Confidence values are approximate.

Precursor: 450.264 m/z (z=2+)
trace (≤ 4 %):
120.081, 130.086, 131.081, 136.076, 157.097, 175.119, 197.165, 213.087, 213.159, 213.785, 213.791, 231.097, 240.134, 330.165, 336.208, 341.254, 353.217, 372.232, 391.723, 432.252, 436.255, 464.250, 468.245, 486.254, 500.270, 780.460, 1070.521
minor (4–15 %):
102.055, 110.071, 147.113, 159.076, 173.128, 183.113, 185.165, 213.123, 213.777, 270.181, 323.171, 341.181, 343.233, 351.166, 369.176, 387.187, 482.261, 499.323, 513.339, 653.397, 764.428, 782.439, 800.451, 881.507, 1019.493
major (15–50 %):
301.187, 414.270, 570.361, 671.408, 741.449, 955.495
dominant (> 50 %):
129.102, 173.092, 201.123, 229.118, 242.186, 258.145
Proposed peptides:
1. VETGVLKPG (very strong)
Calculated monoisotopic mass: 898.5124 Da
Neutral mass: 898.513 Da
Termini: one end was not made by the enzyme
Labelled peaks:
| m/z | ion |
|---|---|
| 102.055 | immonium E |
| 129.102 | internal-GV-CO |
| 131.081 | internal-TG-CO |
| 157.097 | internal-GV |
| 159.076 | internal-TG |
| 173.092 | y2 |
| 185.165 | internal-VL-CO |
| 201.123 | a2 |
| 213.087 | internal-ET-H2O |
| 213.159 | internal-VL |
| 229.118 | b2 |
| 231.097 | internal-ET |
| 240.134 | internal-TGV-H2O |
| 242.186 | internal-LK |
| 258.145 | internal-TGV |
| 270.181 | internal-GVL |
| 301.187 | y3 |
| 330.165 | b3 |
| 336.208 | y7++ |
| 341.254 | internal-VLK |
| 369.176 | b4-H2O |
| 387.187 | b4 |
| 391.723 | y8-H2O++ |
| 414.270 | y4 |
| 468.245 | b5-H2O |
| 486.254 | b5 |
| 513.339 | y5 |
| 570.361 | y6 |
| 653.397 | y7-H2O |
| 671.408 | y7 |
| 782.439 | y8-H2O |
| 800.451 | y8 |

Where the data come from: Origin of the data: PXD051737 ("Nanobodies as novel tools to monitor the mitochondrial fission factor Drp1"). The biological material was derived from Homo sapiens. Conditions of this sample: strain: U2OS; material: cell lysate pull-down (bound fraction); extract: nanotrap immunoprecipitation. Protein cleavage by trypsin. Instrument = Q Exactive HF. Peaks come from MaxQuant's processed lists, in which most multiply charged fragments are given as 1+.